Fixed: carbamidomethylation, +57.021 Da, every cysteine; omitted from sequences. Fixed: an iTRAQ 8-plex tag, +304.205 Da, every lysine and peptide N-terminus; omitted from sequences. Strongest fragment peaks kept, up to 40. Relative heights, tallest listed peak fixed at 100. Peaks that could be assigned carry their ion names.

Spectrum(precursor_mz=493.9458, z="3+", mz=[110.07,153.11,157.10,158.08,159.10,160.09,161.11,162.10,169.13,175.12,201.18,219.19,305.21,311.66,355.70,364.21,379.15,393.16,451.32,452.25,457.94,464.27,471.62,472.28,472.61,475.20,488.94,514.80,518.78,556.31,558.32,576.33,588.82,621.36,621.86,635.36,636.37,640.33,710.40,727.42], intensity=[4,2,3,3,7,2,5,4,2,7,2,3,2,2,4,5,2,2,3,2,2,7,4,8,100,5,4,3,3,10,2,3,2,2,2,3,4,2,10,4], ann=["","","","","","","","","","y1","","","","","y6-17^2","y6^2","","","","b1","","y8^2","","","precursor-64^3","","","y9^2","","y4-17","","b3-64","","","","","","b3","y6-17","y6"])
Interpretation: M[+15.9949]TSIPGRLER
How sure: secure
Alternatives: none
Elemental formula: C55[13C]7H110N19[15N]O19S
Error: -1.8 ppm
Cleavages seen: 5 of 9
Protein match: PDZ domain-containing protein (PTTT1_LOCUS18195, A0A8J9X2N7)
Position in protein: 242-251
Protein's organism: Phaeodactylum tricornutum

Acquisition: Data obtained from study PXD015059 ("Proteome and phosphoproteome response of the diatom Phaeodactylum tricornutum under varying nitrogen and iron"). Sample from Phaeodactylum tricornutum. The sample: material: cells. Peptides were generated by digestion with trypsin. Source instrument: LTQ Orbitrap Velos.